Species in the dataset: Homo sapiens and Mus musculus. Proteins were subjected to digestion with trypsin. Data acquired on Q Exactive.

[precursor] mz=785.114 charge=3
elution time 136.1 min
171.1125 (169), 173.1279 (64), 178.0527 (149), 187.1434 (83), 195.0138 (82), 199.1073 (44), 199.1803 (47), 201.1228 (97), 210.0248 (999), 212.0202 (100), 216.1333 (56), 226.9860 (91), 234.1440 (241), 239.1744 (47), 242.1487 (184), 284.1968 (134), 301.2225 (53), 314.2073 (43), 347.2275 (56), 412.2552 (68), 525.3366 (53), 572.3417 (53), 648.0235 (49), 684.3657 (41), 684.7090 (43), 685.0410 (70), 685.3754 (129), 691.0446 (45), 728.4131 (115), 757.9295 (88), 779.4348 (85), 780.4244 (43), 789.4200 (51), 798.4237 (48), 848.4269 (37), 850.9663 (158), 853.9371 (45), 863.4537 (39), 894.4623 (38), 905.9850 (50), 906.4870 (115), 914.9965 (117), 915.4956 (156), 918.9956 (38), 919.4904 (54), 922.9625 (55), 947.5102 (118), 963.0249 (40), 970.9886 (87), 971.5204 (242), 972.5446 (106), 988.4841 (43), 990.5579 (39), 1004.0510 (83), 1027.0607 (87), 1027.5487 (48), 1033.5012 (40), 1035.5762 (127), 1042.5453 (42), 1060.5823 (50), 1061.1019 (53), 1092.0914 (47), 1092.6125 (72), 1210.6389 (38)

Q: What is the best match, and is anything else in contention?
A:
1) GLLQLQWKQDLDRGLELISK | firm, 99%

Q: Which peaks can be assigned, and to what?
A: 234.1440 is y2 | 347.2275 is y3 | 572.3417 is y10++ | 757.9295 is y13++ | 850.9663 is y14++ | 914.9965 is y15++ | 1035.5762 is y17++ | 728.4131 is y18+++ | 171.1125 is b2 | 284.1968 is b3 | 412.2552 is b4 | 525.3366 is b5 | 1210.6389 is b10 | 947.5102 is b16++ | 1004.0510 is b17++ | 1060.5823 is b18++ | 216.1333 is y2-H2O | 685.3754 is y12-NH3++ | 905.9850 is y15-H2O++ | 906.4870 is y15-NH3++ | 963.0249 is y16-NH3++ | 1027.0607 is y17-NH3++ | 789.4200 is b13-NH3++ | 779.4348 is precursor-NH3+++ | 314.2073 is internal-LIS | 915.4956 is y15++ M+1